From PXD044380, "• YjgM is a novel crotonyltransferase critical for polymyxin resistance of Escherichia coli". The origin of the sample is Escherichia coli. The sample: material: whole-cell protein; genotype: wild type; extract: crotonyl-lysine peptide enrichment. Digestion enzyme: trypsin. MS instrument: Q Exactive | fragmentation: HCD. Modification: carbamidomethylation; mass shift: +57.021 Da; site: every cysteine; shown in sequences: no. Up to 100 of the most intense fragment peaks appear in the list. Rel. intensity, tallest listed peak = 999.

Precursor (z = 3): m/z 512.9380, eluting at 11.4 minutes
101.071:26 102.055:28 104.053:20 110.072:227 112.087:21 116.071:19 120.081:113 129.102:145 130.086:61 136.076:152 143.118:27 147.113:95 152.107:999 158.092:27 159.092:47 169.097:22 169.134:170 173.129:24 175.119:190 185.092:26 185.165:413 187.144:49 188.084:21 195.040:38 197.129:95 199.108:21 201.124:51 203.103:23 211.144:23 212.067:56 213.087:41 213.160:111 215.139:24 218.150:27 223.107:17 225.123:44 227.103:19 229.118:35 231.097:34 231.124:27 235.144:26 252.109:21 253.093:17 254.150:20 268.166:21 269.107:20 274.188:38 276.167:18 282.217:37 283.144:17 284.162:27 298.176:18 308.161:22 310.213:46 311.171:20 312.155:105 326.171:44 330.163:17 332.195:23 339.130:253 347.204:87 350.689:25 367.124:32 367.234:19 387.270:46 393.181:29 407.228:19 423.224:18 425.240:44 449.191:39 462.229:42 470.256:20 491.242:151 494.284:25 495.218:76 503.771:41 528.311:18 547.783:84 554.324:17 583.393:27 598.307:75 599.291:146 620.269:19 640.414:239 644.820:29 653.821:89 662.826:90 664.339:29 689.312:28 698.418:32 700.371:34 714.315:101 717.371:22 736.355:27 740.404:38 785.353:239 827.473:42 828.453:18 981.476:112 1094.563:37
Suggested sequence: LVETLK[Crotonyl]ADHDATR, probability 99%
Formula: C66H109N19O23
Mass error: -1.4 ppm
Bond coverage: 11 of 12
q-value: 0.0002
Stretches of unproven order: L1-V2
Explained peaks:
- 102.055: imm(E)
- 110.072: imm(H)
- 112.087: imm(R-NH3)
- 158.092: y1-NH3+
- 175.119: y1+
- 185.165: a2+
- 213.160: b2+
- 223.107: y4-NH3++
- 276.167: y2+
- 312.155: internal-VET-H2O
- 330.163: internal-VET
- 347.204: y3+
- 393.181: y7++
- 425.240: b4-H2O+
- 462.229: y4+
- 491.242: y8++
- 547.783: y9++
- 598.307: y10++
- 599.291: y5+
- 653.821: y11-H2O++
- 662.826: y11++
- 714.315: y6+
- 785.353: y7+
- 981.476: y8+
- 1094.563: y9+